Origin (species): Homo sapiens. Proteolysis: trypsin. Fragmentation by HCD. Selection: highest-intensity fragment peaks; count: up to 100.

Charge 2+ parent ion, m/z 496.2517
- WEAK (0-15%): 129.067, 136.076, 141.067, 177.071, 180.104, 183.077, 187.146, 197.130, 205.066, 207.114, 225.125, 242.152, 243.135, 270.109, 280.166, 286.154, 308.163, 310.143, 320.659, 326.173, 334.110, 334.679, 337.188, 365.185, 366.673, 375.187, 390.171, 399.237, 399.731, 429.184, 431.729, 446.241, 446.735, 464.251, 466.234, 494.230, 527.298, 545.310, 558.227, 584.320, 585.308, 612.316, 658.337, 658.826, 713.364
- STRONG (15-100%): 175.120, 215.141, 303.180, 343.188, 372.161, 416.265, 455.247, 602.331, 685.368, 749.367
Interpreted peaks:
y1: 175.120
y2: 303.180
y3: 416.265
y4: 545.310
y5: 602.331
y6: 749.367
y6(2+): 375.187
y7(2+): 431.729
b2: 243.135
b3: 390.171
y2-NH3: 286.154
y3-NH3: 399.237
y4-H2O: 527.298
y5-H2O: 584.320
y5-NH3: 585.308
y6-CH4SO: 685.368
y6-CH4SO(2+): 343.188
y6-NH3(2+): 366.673
y7-CH4SO(2+): 399.731
b2-H2O: 225.125
b3-CH4SO: 326.173
b3-H2O: 372.161
b4-H2O: 429.184
b5-H2O: 558.227
a2: 215.141
precursor-CH4SO(2+): 464.251
internal M[Oxidation]G-CO: 177.071
internal M[Oxidation]G: 205.066
internal LQ: 242.152
internal M[Oxidation]GE: 334.110
Top candidate: ELM[Oxidation]GELQR
Conf.: 0.99
PTMs: oxidation on M3 | Theoretical neutral mass: 990.4804 Da | Error: +8.5 ppm | Intensity explained: 79% | Backbone bonds with an ion: 7 of 7 | From protein: E3 ubiquitin-protein ligase TRIM32 (TRIM32, Q13049) | Residues: 158-165 | Taxon: Homo sapiens | Neutral mass: 990.489 Da | Order not shown by the fragments: none